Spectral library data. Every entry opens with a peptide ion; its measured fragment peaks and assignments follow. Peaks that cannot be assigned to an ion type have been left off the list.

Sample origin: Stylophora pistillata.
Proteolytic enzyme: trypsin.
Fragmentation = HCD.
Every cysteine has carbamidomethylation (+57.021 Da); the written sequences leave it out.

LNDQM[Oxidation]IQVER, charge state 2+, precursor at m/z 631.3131
- (175.119; 79) (y1)
- (200.139; 24) (a2)
- (211.107; 33) (b2-NH3)
- (216.098; 22) (int(DQ-CO))
- (228.134; 70) (b2)
- (242.150; 21) (int(IQ))
- (244.093; 25) (int(DQ))
- (304.161; 56) (y2)
- (343.160; 29) (b3)
- (403.229; 63) (y3)
- (531.289; 100) (y4)
- (622.303; 20) (parent-H2O(2+))
- (644.373; 99) (y5)
- (727.412; 33) (y6-CH4SO)
- (791.411; 61) (y6)
- (855.466; 34) (y7-CH4SO)
- (919.467; 39) (y7)
- (970.494; 71) (y8-CH4SO)
- (1034.492; 90) (y8)
Probability correct: 99%

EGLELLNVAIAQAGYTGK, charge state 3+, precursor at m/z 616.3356
- (129.102; 35) (y1-H2O)
- (136.075; 39) (immonium Y)
- (147.113; 16) (y1)
- (157.133; 23) (int(AI-CO))
- (185.128; 19) (int(AI))
- (186.123; 14) (y2-H2O)
- (187.070; 11) (b2)
- (200.102; 20) (int(AQ))
- (204.134; 25) (y2)
- (215.138; 14) (int(LE-CO))
- (228.134; 19) (int(LN))
- (243.133; 26) (int(LE))
- (282.144; 12) (b3-H2O)
- (300.153; 12) (b3)
- (305.182; 40) (y3)
- (411.186; 34) (b4-H2O)
- (468.244; 17) (y4)
- (524.266; 32) (b5-H2O)
- (525.267; 66) (y5)
- (542.283; 21) (b5)
- (596.303; 79) (y6)
- (637.357; 18) (b6-H2O)
- (655.361; 13) (b6)
- (707.339; 40) (y7-NH3)
- (724.362; 47) (y7)
- (752.382; 23) (b7-NH3)
- (769.411; 35) (b7)
- (795.398; 100) (y8)
- (850.461; 24) (b8-H2O)
- (851.454; 17) (b8-NH3)
- (868.469; 16) (b8)
- (908.482; 70) (y9)
- (939.515; 23) (b9)
- (979.515; 46) (y10)
Probability correct: 99%

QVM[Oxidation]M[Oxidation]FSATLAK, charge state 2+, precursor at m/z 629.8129
- (129.102; 47) (y1-H2O)
- (130.086; 34) (y1-NH3)
- (147.112; 69) (y1)
- (200.139; 84) (a2)
- (210.124; 17) (b2-H2O)
- (218.149; 70) (y2)
- (228.135; 15) (b2)
- (331.234; 14) (y3)
- (358.143; 100) (b3-NH3)
- (432.283; 17) (y4)
- (484.253; 24) (y9-CH4SO(2+))
- (505.178; 27) (b4-NH3)
- (516.248; 14) (y9(2+))
- (590.349; 81) (y6)
- (620.803; 70) (parent-H2O(2+))
- (669.280; 13) (b5)
- (737.421; 64) (y7)
- (884.447; 33) (y8)
- (967.491; 57) (y9-CH4SO)
- (1031.498; 15) (y9)
Probability correct: 99%

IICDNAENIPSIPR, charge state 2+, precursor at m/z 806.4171
- (133.043; 14) (immonium C(cam))
- (175.119; 8) (y1)
- (199.181; 29) (a2)
- (201.123; 4) (int(SI))
- (227.175; 11) (b2)
- (228.134; 6) (int(NI))
- (272.172; 35) (y2)
- (276.064; 7) (int(CD))
- (387.208; 5) (b3)
- (390.107; 7) (int(CDN))
- (461.146; 6) (int(CDNA))
- (472.288; 4) (y4)
- (569.341; 100) (y5)
- (682.425; 9) (y6)
- (796.469; 17) (y7)
- (799.325; 6) (b7-NH3)
- (925.512; 22) (y8)
- (930.401; 4) (b8)
- (996.552; 12) (y9)
- (1043.493; 5) (b9)
- (1110.593; 15) (y10)
- (1225.617; 17) (y11)
- (1385.651; 29) (y12)
Probability correct: 90%